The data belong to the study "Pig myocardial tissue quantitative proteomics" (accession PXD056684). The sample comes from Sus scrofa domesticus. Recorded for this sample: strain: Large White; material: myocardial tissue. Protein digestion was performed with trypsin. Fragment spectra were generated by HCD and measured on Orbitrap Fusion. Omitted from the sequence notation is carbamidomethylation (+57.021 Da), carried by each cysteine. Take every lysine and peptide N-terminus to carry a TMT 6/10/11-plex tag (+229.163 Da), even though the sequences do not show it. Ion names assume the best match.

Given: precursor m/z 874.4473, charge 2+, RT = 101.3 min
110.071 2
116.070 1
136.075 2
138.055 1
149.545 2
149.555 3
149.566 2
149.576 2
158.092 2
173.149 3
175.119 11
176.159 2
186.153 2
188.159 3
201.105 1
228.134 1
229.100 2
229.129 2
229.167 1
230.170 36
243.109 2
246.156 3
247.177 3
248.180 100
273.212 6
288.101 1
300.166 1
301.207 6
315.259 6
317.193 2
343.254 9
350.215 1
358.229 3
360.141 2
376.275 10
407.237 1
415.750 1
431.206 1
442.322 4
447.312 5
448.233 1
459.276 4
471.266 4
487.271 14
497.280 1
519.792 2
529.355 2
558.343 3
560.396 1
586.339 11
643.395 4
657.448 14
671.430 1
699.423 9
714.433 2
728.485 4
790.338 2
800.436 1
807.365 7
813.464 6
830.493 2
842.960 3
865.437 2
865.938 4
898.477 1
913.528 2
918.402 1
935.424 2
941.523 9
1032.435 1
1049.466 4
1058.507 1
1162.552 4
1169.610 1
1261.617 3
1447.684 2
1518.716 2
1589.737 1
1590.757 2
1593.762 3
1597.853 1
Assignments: y(1) +R 175.119, y(2) +A 246.156, y(3) +A 317.193, y(4) +M 448.233, y(7) +PMM 807.365, y(8) +Q 935.424, y(9) +N 1049.466, y(10) +I 1162.552, y(11) +V 1261.617, y(13) +GE 1447.684, b(1) +A 301.207, b(2) +G 358.229, b(3) +E 487.271, b(4) +V 586.339, b(5) +I 699.423, b(6) +N 813.464, b(7) +Q 941.523, b(9) +PM 1169.610, y(1)-NH3 158.092, y(2)-NH3 229.129, y(3)-NH3 300.166, y(4)-NH3 431.206, y(7)-NH3 790.338, y(8)-NH3 918.402, y(9)-NH3 1032.435, a(1) 273.212, a(3) 459.276, a(4) 558.343, a(5) 671.430, a(7) 913.528, precursor-H2O++ 865.437, precursor-NH3++ 865.938, internal PMM 360.141, cleaved tag 230.170
Best candidate: AGEVINQPMMMAAR
Certainty: almost certain, 99%
Modifications: only the fixed ones
Molecular formula: C70[13C]4H127N20[15N]O21S3
Theoretical neutral mass: 1746.8782 Da
Precursor error: +1.1 ppm
Explained intensity: 43%
Measured neutral mass: 1746.880 Da
Order not shown by the fragments: P8-M9